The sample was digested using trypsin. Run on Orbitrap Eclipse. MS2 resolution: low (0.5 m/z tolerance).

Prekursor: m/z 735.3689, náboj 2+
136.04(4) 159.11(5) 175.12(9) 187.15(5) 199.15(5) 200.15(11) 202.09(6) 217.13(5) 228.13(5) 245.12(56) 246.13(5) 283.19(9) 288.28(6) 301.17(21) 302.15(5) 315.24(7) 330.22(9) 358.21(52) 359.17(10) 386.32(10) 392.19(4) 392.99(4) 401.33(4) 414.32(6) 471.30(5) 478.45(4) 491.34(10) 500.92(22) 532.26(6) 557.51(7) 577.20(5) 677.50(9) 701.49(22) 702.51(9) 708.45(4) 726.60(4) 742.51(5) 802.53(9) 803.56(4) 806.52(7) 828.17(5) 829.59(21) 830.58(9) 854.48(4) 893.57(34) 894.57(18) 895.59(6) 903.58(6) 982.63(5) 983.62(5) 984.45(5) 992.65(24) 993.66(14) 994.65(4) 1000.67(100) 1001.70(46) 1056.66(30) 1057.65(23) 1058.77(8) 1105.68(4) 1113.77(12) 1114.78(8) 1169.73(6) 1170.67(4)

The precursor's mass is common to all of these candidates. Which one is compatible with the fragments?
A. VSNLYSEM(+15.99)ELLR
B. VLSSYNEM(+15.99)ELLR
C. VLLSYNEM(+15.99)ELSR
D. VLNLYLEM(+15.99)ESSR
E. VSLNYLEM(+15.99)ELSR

Choose A, VSNLYSEM(+15.99)ELLR. b and y ions that find a matching peak: 12 for A, 6 for B, 3 for C, 3 for D and 7 for E.

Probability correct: 99%
Assignments:
136.04	imm Y
159.11	a2
175.12	y1
187.15	b2
283.19	b3-H2O
288.28	y2
301.17	b3
386.32	a4
401.33	y3
414.32	b4
677.50	y5
726.60	precursor-H2O++
806.52	y6
893.57	y7
894.57	y7 13C
1056.66	y8
1057.65	y8 13C
1169.73	y9
1170.67	y9 13C